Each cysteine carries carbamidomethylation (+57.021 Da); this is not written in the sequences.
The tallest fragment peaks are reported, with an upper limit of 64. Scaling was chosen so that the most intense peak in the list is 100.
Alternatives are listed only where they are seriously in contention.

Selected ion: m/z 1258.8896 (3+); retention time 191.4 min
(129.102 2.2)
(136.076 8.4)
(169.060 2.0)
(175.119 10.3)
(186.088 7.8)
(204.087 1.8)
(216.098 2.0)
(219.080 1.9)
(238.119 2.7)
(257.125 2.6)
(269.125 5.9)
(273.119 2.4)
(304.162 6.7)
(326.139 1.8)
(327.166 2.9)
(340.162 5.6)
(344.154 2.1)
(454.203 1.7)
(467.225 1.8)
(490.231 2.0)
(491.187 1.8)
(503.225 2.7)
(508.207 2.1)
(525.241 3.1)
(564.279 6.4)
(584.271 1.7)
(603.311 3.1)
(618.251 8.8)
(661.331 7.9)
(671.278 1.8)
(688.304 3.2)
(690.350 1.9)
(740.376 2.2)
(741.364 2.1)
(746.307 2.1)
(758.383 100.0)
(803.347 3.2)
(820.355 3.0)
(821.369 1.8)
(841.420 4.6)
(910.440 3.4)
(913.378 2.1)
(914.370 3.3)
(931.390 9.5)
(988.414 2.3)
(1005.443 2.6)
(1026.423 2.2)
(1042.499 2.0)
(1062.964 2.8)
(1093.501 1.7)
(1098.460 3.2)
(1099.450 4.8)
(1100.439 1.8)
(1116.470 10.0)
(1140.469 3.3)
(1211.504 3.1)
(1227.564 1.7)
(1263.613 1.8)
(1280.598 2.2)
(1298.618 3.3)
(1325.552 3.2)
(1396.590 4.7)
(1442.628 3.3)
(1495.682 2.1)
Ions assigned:
m/z 758.383: y6
m/z 175.119: y1
m/z 1116.470: b12
m/z 931.390: b10
m/z 618.251: int(PGNAYD)
m/z 136.076: imm. Y
m/z 661.331: y5
m/z 186.088: b2
m/z 304.162: y2
m/z 564.279: y4
m/z 269.125: int(PGN)
m/z 340.162: b4
m/z 1099.450: b12-NH3
m/z 1396.590: y12
m/z 841.420: y7-H3PO4
m/z 1298.618: y12-H3PO4
m/z 914.370: b10-NH3
m/z 1442.628: b16
m/z 1140.469: y9
m/z 1325.552: y11
m/z 1098.460: b12-H2O
m/z 688.304: b7
m/z 525.241: b6
m/z 1211.504: y10
m/z 603.311: int(PSAAYL)
m/z 327.166: int(PSAA)
m/z 503.225: int(PGNAY)
m/z 257.125: int(AGQ)
m/z 273.119: int(SQG)
m/z 988.414: b11
m/z 1026.423: y8
m/z 740.376: y6-H2O
m/z 913.378: b10-H2O
m/z 344.154: int(SQGA)
m/z 1042.499: y9-H3PO4
m/z 169.060: b2-NH3
m/z 216.098: int(SQ)
m/z 490.231: int(PSAAY)
m/z 219.080: int(SM)
m/z 671.278: b7-NH3
m/z 467.225: y3
m/z 1227.564: y11-H3PO4
m/z 584.271: int(PPPYE)
m/z 454.203: b5
Suggested sequence: GQPGNAYDGAGQPSAAYLSMSQGAVANANST(ph)PPPYER, 90%; else GQPGNAYDGAGQPSAAYLSMSQGAVANANS(ph)TPPPYER, 10%
The peaks do not settle the modification site.
Bond coverage: 20 of 36; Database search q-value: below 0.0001; Protein match: RNA-binding protein 14 (RBM14, Q96PK6); Residues: 542-578; Protein's organism: Homo sapiens; Residues whose order the peaks leave open: G1-Q2, P3-G4, D8-A10, P13-A16, Y17-V25, S30-T31

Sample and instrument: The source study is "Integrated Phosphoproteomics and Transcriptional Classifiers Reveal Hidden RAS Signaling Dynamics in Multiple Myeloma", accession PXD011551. organism=Homo sapiens. Protease: trypsin. Instrument: Q Exactive Plus (fragmentation by HCD).